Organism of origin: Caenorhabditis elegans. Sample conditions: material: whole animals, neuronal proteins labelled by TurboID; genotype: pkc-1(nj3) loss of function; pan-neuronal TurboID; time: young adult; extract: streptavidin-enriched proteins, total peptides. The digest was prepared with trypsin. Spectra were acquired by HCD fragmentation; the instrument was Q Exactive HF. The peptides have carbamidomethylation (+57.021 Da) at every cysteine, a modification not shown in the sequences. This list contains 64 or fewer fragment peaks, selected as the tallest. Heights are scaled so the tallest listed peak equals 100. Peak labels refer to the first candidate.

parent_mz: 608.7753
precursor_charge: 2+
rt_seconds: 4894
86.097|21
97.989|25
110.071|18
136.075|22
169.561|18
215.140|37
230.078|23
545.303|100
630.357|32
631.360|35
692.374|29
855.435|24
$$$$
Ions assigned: 545.30 = y5, 692.37 = y6 +F, 855.44 = y7 +Y, 136.08 = imm. Y
Suggested sequence: NSCYFPSSVR (0.90)
Formula: C52H77N15O17S; Error: +1.5 ppm; Explained intensity: 45%; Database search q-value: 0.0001; Residues the ladder does not order: N1-C3, P6-R10